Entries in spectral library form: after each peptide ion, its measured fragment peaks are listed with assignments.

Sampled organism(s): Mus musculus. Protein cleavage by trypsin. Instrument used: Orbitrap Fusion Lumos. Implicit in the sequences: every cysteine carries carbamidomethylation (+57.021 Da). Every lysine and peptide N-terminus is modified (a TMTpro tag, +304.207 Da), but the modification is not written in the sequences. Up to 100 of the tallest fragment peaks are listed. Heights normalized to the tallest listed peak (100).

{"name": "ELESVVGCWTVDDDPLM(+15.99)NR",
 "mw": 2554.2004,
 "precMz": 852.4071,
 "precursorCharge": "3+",
 "peakList": {"110.071": 11,"115.086": 3,"120.080": 15,"136.075": 13,"138.055": 9,"158.092": [4, "y1-NH3"],"159.091": [38, "W immonium"],"168.065": 5,"169.097": 2,"171.113": 3,"173.128": [7, "int. TV-CO"],"174.123": 3,"175.119": [13, "y1"],"181.060": 3,"181.588": 7,"183.149": [7, "int. PL-CO"],"186.076": 3,"197.128": 2,"198.087": 2,"199.071": 3,"201.032": 2,"201.123": [3, "int. TV"],"204.086": 10,"211.144": [5, "int. PL"],"212.103": 2,"213.087": [4, "int. DP"],"218.059": [5, "int. GC"],"226.118": 4,"228.134": 4,"230.170": 16,"232.176": 4,"233.128": 2,"243.133": [3, "int. LE"],"244.092": 3,"253.097": 3,"270.123": [3, "int. WT-H2O"],"288.132": [6, "int. WT"],"289.161": [8, "y2"],"305.214": [21, "intact tag"],"317.128": [4, "int. VGC"],"319.122": [4, "int. CW-CO"],"321.210": 3,"323.225": 13,"347.117": [3, "int. CW"],"373.206": 9,"382.210": 3,"388.288": 10,"390.303": 3,"404.283": 5,"406.261": [4, "a1"],"418.298": 7,"422.741": 5,"434.257": [19, "b1"],"436.197": [4, "y3"],"436.254": 5,"443.141": [4, "int. DDDP"],"451.320": 32,"512.257": 3,"517.370": 3,"531.383": 3,"535.323": 4,"536.374": 3,"538.351": 3,"547.341": [18, "b2"],"548.373": 9,"564.404": 3,"565.308": 7,"582.335": [100, "y5-CH4SO"],"631.310": 4,"645.427": 3,"646.334": [41, "y5"],"676.383": [35, "b3"],"697.362": [12, "y6-CH4SO"],"735.421": [4, "a4"],"740.412": 3,"745.405": [45, "b4-H2O"],"761.361": [10, "y6"],"762.413": 7,"763.415": [57, "b4"],"774.467": 5,"812.388": [5, "y7-CH4SO"],"834.488": [10, "a5"],"844.472": [26, "b5-H2O"],"862.483": [58, "b5"],"876.385": [5, "y7"],"887.550": 4,"927.416": [15, "y8-CH4SO"],"961.551": [26, "b6"],"991.415": [11, "y8"],"1018.572": [16, "b7"],"1026.483": [13, "y9-CH4SO"],"1087.595": 6,"1090.482": [7, "y9"],"1127.531": [19, "y10-CH4SO"],"1150.611": [3, "a8"],"1178.604": [7, "b8"],"1191.532": [8, "y10"],"1313.608": [3, "y11-CH4SO"],"1318.665": 3,"1530.665": [3, "y13-CH4SO"]}}
Probability: 99%

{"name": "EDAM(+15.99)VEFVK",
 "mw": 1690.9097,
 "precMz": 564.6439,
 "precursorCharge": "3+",
 "peakList": {"110.071": 9,"115.086": 2,"120.081": [21, "F immonium"],"136.076": 9,"158.092": 3,"159.091": 4,"169.133": 5,"173.149": 3,"175.119": 12,"178.166": 1,"183.149": 1,"197.128": 3,"201.123": [2, "int. VE-CO"],"213.087": 1,"219.116": 1,"219.149": 5,"226.118": 2,"227.102": 1,"229.118": [6, "int. VE"],"230.170": 35,"231.113": 2,"232.177": 7,"233.129": 2,"235.119": 2,"246.178": 3,"248.194": 2,"249.123": 2,"250.139": 4,"254.147": 3,"304.161": 2,"304.211": 2,"305.214": [23, "intact tag"],"310.664": 2,"321.209": 16,"323.225": 9,"335.241": 3,"352.182": 2,"362.236": 2,"370.172": 3,"374.235": 2,"376.251": 3,"388.288": 13,"392.246": 7,"404.281": 3,"406.262": [3, "a1"],"418.298": 5,"420.241": 4,"434.256": [7, "b1"],"450.317": 4,"451.320": [100, "y1"],"461.304": 6,"463.283": [3, "y5(2+)"],"466.238": 3,"477.262": 12,"487.319": 2,"501.241": 3,"505.330": 13,"535.327": 4,"548.336": 4,"548.375": 3,"549.283": [31, "b2"],"550.388": [25, "y2"],"552.367": 3,"592.326": [4, "a3"],"602.310": [2, "b3-H2O"],"614.326": 7,"619.318": 2,"620.321": [73, "b3"],"635.345": 3,"646.407": 2,"663.342": 10,"663.472": 1,"669.306": 3,"675.365": 4,"697.456": [20, "y3"],"703.358": [16, "b4-CH4SO"],"713.395": 8,"760.524": 3,"766.355": 2,"767.356": [68, "b4"],"767.930": 2,"774.431": 9,"802.426": [3, "b5-CH4SO"],"808.488": [2, "y4-H2O"],"817.415": 9,"826.498": [5, "y4"],"838.429": [2, "a5"],"866.423": [7, "b5"],"869.482": 7,"916.484": 2,"925.565": [1, "y5"],"931.469": [4, "b6-CH4SO"],"932.497": 3,"970.577": 2,"972.588": 2,"973.586": 3,"995.466": [8, "b6"],"1128.713": 17,"1531.848": 2,"1536.857": 2}}
Probability: 99%

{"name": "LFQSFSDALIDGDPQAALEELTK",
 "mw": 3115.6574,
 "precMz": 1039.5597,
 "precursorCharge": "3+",
 "peakList": {"115.086": 15,"120.081": [35, "F immonium"],"157.133": [4, "int. AL-CO"],"185.128": [5, "int. AL"],"198.123": [11, "int. PQ-CO"],"199.180": [6, "int. LI-CO"],"200.103": [4, "int. QA"],"201.123": [2, "int. ID-CO"],"203.066": [3, "int. SD"],"207.112": [7, "int. SF-CO"],"215.139": [4, "int. LT"],"226.118": [71, "int. PQ"],"227.175": [3, "int. LI"],"229.118": [5, "int. ID"],"230.170": 20,"232.176": 4,"235.107": [6, "int. SF"],"243.134": [7, "int. LE"],"243.145": 3,"274.103": [7, "int. SDA"],"279.145": 4,"280.129": 3,"297.155": [58, "int. PQA"],"305.214": [19, "intact tag"],"332.124": [4, "int. FSD-H2O"],"340.198": 6,"341.145": [4, "int. DPQ"],"350.134": [4, "int. FSD"],"351.166": 4,"354.163": [3, "int. LEE-H2O"],"368.193": [28, "int. PQAA"],"372.176": [5, "int. LEE"],"388.288": 7,"390.303": [16, "a1"],"401.166": [8, "int. IDGD"],"412.182": [3, "int. DPQA"],"418.298": [64, "b1"],"419.155": 6,"437.166": [5, "int. SFSD"],"441.264": 3,"451.320": [76, "y1"],"453.282": 5,"469.204": 3,"481.277": [8, "int. PQAAL"],"483.219": 3,"490.193": 3,"496.236": 4,"508.204": 4,"514.250": 3,"534.357": [3, "y2-H2O"],"537.372": [5, "a2"],"551.365": 3,"552.367": [92, "y2"],"565.366": [52, "b2"],"582.393": 6,"584.230": 8,"593.292": 3,"610.319": [6, "int. PQAALE"],"626.278": 2,"655.267": 4,"665.451": [38, "y3"],"693.425": [90, "b3"],"739.361": 5,"752.462": [7, "a4"],"762.446": [64, "b4-H2O"],"768.351": 4,"776.483": [10, "y4-H2O"],"780.457": [73, "b4"],"794.494": [40, "y4"],"881.513": 3,"887.516": 3,"899.529": [14, "a5"],"905.526": [10, "y5-H2O"],"909.514": [33, "b5-H2O"],"923.535": [40, "y5"],"927.525": [33, "b5"],"996.547": [8, "b6-H2O"],"1014.556": [25, "b6"],"1018.610": [4, "y6-H2O"],"1036.619": [31, "y6"],"1089.647": [3, "y7-H2O"],"1093.559": 4,"1107.656": [24, "y7"],"1111.573": [17, "b7-H2O"],"1129.583": [92, "b7"],"1172.628": [6, "a8"],"1178.693": [13, "y8"],"1182.607": [12, "b8-H2O"],"1200.620": [100, "b8"],"1285.709": [11, "a9"],"1295.692": [5, "b9-H2O"],"1313.703": [55, "b9"],"1398.801": [2, "a10"],"1403.803": [18, "y10"],"1426.786": [17, "b10"],"1541.812": [13, "b11"],"1598.839": [3, "b12"],"1695.849": [6, "b13-H2O"],"1713.860": [30, "b13"],"1920.967": [5, "b15-H2O"]}}
Probability: 99%